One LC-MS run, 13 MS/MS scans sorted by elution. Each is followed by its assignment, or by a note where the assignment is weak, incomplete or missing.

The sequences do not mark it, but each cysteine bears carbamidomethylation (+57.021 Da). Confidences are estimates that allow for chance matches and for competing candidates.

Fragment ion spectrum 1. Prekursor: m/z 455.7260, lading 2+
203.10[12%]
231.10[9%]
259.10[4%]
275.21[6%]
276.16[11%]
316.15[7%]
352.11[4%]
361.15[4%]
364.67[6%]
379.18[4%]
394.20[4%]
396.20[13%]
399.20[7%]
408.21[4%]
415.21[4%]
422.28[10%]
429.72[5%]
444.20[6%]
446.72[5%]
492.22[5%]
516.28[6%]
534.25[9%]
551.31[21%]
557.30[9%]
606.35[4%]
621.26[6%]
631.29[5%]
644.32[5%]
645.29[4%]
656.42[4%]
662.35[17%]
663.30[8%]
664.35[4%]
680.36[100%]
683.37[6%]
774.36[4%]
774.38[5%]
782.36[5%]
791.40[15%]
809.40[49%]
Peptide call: TEEEFKK - 90%
PTMs: none | Monoisotopic mass: 909.4444 Da | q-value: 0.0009 | Order not fixed by the main ion series: none
Peak assignments: 203.10 a2+; 231.10 b2+; 275.21 y2+; 276.16 y4++; 396.20 y6-H2O++; 422.28 y3+; 446.72 precursor-H2O++; 551.31 y4+; 662.35 y5-H2O+; 680.36 y5+; 791.40 y6-H2O+; 809.40 y6+

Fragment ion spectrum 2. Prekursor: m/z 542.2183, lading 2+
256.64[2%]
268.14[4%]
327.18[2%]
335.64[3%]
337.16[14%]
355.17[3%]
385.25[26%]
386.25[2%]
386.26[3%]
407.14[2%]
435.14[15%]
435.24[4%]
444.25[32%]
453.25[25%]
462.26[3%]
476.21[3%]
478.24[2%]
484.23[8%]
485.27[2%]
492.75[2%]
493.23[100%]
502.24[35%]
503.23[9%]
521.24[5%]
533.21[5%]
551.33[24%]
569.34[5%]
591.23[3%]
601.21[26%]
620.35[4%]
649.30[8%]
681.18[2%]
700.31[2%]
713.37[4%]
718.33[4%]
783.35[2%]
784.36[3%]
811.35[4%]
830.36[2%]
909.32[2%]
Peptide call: not identified

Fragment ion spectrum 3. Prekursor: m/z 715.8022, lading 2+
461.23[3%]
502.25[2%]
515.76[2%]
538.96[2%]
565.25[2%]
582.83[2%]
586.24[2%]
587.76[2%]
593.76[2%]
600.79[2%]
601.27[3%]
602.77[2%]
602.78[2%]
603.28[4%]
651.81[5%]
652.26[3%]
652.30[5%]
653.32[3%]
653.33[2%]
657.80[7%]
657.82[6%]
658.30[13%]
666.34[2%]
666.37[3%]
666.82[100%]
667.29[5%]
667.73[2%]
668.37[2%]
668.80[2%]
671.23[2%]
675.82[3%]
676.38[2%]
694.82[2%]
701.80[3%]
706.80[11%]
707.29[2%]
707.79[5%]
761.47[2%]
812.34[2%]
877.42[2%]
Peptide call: none found

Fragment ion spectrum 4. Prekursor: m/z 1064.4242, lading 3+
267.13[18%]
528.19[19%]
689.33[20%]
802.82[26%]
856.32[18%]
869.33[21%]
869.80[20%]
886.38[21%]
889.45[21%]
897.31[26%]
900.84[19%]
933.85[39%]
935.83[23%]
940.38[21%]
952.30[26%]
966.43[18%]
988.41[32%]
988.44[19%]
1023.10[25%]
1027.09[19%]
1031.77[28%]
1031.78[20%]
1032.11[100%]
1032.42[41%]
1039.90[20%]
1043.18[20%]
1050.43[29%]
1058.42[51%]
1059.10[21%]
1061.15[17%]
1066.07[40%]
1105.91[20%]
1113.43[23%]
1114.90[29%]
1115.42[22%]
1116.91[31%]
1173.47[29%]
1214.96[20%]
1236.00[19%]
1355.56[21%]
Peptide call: none found

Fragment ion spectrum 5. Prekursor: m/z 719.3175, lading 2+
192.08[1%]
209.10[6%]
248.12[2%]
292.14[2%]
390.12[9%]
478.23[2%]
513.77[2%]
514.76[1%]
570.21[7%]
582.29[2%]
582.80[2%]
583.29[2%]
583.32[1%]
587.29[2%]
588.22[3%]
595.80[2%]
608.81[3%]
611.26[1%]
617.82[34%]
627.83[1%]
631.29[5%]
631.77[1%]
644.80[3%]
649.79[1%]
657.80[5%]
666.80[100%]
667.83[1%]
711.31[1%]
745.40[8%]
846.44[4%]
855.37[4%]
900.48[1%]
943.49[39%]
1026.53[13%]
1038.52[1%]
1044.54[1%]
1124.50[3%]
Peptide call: no reliable match

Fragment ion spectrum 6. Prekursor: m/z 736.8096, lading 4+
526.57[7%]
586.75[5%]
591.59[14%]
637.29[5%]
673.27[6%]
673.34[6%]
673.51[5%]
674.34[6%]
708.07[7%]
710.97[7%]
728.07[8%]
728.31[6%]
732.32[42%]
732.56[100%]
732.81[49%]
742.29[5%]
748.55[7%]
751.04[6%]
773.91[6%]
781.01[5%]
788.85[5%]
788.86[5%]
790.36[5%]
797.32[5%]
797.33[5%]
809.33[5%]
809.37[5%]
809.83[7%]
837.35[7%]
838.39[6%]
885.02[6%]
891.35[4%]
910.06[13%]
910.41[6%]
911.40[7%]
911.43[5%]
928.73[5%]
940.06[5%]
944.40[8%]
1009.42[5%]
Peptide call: no reliable match

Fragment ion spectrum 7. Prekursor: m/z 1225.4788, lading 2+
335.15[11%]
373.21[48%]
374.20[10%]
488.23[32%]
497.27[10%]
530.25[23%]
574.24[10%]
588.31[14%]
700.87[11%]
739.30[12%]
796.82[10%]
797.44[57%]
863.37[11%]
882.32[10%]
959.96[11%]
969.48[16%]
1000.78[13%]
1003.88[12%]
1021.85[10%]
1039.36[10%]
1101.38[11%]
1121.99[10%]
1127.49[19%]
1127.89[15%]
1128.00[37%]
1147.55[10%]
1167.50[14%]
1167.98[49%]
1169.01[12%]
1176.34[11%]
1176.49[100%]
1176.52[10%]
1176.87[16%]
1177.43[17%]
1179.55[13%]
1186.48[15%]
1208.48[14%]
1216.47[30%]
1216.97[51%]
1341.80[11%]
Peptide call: EGDSEKES(+79.97)EKS(+79.97)DGDPIVDPEK - 25% / EGDS(+79.97)EKESEKS(+79.97)DGDPIVDPEK - 25% / EGDS(+79.97)EKES(+79.97)EKSDGDPIVDPEK - 5%
The doubt is over which residue is modified.
Peak assignments under the best match: 373.21 y3+; 488.23 y4+; 797.44 y7+; 969.48 y9+; 1039.36 b18++; 1176.49 precursor-H3PO4++; 1216.47 precursor-H2O++; 1216.97 precursor-NH3++

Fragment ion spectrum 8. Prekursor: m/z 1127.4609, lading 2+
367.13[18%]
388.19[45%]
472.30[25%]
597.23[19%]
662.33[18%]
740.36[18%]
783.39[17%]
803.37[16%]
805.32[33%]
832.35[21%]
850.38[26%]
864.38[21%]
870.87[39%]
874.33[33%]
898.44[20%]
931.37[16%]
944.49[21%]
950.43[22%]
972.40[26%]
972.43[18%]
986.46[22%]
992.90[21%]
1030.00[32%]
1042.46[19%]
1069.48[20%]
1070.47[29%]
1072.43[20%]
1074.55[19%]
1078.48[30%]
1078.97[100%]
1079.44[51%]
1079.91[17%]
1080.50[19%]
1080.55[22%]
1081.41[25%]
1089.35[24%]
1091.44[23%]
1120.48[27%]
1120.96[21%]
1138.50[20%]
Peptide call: no confident match

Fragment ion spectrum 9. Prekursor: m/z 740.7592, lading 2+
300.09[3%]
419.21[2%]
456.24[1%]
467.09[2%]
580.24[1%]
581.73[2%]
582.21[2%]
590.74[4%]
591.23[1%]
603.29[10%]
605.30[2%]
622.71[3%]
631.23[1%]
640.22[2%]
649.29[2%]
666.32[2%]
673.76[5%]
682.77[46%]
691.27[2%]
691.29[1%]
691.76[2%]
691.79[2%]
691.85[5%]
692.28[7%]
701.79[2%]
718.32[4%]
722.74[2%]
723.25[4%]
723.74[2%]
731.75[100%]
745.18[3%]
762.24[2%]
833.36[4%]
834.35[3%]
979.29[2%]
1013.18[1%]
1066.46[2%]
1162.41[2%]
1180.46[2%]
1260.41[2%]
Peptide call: no peptide assigned

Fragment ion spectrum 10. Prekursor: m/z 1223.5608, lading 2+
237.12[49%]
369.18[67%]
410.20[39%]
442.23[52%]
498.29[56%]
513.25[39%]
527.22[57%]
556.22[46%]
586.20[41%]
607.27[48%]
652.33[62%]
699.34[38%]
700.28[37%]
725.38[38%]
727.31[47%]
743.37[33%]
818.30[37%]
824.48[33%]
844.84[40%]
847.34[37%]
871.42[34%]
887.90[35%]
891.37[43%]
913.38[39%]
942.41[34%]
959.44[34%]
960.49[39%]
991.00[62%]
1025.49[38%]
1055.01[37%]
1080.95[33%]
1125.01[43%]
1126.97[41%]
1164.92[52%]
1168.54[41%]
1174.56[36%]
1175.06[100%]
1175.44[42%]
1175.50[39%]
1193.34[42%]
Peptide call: no reliable match

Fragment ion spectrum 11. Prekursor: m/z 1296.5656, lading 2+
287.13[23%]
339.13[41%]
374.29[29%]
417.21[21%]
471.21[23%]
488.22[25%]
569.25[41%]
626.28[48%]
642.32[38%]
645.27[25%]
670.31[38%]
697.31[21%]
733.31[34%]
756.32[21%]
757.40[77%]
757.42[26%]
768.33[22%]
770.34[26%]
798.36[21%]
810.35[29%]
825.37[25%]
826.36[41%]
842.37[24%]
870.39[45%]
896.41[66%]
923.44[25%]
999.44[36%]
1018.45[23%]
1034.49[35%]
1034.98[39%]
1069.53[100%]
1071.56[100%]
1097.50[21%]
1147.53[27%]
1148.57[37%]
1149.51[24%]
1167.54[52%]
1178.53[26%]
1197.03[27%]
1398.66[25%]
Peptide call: unknown

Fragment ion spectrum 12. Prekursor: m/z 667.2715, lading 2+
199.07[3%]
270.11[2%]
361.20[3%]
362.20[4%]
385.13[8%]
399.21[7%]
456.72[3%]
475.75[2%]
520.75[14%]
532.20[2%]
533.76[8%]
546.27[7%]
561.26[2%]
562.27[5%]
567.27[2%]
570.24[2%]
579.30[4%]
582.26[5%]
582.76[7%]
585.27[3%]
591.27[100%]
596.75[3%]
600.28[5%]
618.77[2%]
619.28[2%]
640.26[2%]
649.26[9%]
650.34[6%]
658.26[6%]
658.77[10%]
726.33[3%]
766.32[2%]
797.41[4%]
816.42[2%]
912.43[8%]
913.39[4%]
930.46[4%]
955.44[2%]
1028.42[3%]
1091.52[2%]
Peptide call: no confident match

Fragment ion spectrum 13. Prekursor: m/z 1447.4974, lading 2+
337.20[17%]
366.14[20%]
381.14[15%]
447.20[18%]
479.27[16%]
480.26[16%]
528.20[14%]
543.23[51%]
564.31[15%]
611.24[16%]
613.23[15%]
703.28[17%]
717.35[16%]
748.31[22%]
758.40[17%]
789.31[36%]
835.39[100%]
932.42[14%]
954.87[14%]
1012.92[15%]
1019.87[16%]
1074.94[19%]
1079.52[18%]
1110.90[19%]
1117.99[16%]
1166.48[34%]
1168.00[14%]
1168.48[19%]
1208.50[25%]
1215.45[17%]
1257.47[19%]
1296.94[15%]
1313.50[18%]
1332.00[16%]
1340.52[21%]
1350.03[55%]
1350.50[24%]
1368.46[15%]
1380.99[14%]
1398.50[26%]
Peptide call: none found

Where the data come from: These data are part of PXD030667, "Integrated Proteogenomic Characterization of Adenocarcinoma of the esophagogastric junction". Biological source: Homo sapiens. Proteogenomic study of adenocarcinoma of the esophagogastric junction (AEG), profiling the proteome and phosphoproteome of tumor tissues and paired normal adjacent tissues from 103 untreated patients. Tumor versus normal differences and proteomic subtypes of tumors were examined. Digested with trypsin. The spectra were recorded on autoflex.